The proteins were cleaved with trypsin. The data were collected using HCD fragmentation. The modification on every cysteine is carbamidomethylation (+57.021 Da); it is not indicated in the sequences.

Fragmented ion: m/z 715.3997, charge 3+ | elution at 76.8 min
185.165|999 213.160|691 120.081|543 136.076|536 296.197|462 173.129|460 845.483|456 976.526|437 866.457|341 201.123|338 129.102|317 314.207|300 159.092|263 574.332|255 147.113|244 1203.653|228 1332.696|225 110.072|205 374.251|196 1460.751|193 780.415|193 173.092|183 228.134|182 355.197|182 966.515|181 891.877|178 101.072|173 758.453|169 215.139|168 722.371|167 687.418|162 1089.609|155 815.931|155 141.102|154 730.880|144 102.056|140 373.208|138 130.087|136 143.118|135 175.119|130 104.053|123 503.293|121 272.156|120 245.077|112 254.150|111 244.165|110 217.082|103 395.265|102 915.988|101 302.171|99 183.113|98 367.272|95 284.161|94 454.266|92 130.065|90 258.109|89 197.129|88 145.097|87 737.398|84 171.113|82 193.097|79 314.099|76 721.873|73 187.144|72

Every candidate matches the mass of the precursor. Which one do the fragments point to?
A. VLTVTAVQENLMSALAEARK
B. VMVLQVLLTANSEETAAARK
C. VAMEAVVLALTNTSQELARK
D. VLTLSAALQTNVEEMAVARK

Answer: A
Matches among the b and y ions: 20 for A, 2 for B, 3 for C and 8 for D.

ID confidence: 99%
Assignments: imm Q at 101.072; imm E at 102.056; imm M at 104.053; y1-H2O at 129.102; y1-NH3 at 130.087; AV-CO internal at 143.118; TA-CO internal at 145.097; y1 at 147.113; AV internal at 171.113; TA internal at 173.092; TV-CO internal at 173.129; TV-H2O internal at 183.113; a2 at 185.165; LT-CO internal at 187.144; LT-H2O internal at 197.129; TV internal at 201.123; b2 at 213.160; LT internal at 215.139; VQ internal at 228.134; QE internal at 258.109; TVT-H2O internal at 284.161; b3-H2O at 296.197; TVT internal at 302.171; b3 at 314.207; TVTA internal at 373.208; y3 at 374.251; b4-H2O at 395.265; y4 at 503.293; y5 at 574.332; y6 at 687.418; y13-H2O++ at 721.873; y13-NH3++ at 722.371; y13++ at 730.880; y7 at 758.453; y14++ at 780.415; y15++ at 815.931; y8 at 845.483; y16++ at 866.457; y17++ at 915.988; y18++ at 966.515; y9 at 976.526; y10 at 1089.609; y11 at 1203.653; y12 at 1332.696; y13 at 1460.751